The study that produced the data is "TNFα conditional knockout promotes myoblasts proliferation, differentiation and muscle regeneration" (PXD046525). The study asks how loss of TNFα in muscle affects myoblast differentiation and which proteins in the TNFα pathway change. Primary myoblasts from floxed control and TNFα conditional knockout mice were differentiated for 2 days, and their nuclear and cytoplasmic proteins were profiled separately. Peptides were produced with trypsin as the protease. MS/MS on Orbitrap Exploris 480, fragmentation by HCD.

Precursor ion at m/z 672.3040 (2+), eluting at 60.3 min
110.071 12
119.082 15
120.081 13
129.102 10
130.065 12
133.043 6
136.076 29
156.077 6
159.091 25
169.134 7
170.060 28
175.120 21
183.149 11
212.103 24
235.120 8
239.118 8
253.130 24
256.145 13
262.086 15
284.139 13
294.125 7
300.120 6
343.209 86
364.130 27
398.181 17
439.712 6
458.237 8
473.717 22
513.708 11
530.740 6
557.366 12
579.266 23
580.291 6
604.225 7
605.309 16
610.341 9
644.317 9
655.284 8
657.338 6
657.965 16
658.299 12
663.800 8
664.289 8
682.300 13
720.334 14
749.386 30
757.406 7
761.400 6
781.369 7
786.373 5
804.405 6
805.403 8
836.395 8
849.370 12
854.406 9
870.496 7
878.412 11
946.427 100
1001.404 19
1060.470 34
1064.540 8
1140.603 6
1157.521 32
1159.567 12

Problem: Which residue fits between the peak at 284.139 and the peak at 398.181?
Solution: The interval measures 114.042 and matches asparagine (N), residue mass 114.043.

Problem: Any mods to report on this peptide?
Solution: Negative.

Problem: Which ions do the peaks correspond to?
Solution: {"175.12": "y1", "343.21": "y3", "458.24": "y4", "605.31": "y5", "720.33": "y6", "849.37": "y7", "946.43": "y8", "473.72": "y8^2+", "1060.47": "y9", "530.74": "y9^2+", "1157.52": "y10", "579.27": "y10^2+", "284.14": "b2", "398.18": "b3", "1001.40": "b8", "256.15": "a2", "663.80": "precursor-NH3^2+", "212.10": "int PN", "604.23": "int PEDFD", "120.08": "imm F", "159.09": "imm W"}

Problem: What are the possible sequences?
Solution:
1. WPNPEDFDPAR (prob. 99%)

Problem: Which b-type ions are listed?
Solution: b2, b3 and b8.

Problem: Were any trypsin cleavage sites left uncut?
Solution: The peptide contains none.

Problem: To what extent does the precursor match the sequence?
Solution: The error is -0.6 ppm relative to the theoretical m/z of 672.3044.

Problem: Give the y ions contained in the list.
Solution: y1, y3, y4, y5, y6, y7, y8, y9 and y10.